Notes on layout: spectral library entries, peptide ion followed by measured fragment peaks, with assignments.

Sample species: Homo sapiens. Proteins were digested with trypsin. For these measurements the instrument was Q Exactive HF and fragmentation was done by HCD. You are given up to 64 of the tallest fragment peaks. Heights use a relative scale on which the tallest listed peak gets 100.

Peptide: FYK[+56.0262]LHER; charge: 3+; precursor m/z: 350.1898
74.061 2
84.082 15
86.097 7 imm(L/I)
88.040 5
97.066 23
97.102 4
103.040 1
103.055 2
110.072 4 imm(H)
112.088 1 imm(R-NH3)
115.076 2
117.055 3
120.081 100 imm(F)
125.060 2
126.092 13
129.102 3
131.071 1
135.117 3
136.076 37 imm(Y)
140.107 24
143.071 2
143.118 2
154.087 2
155.107 2
157.134 2
161.082 2
169.086 2
173.130 1
175.119 18 y1
181.097 2
183.102 14
185.057 2
201.125 1
221.115 3 y3++
230.078 2
251.151 2 LH internal
270.219 6
277.658 3 y4++
283.144 6 a2
295.125 1
297.171 3
303.229 4
304.162 7 y2
321.214 2
322.188 5
331.166 1
333.185 1
348.192 8 YK[+56.0262] internal
359.243 2
360.245 2
369.717 16 y5++
424.195 1 y3-NH3
441.221 19 y3
443.242 2
451.249 10 y6++
461.278 2 YK[+56.0262]L internal
469.258 5
473.287 3
530.307 7
543.363 2
544.365 8
554.306 31 y4
566.275 2
738.426 8 y5
Confidence: 0.90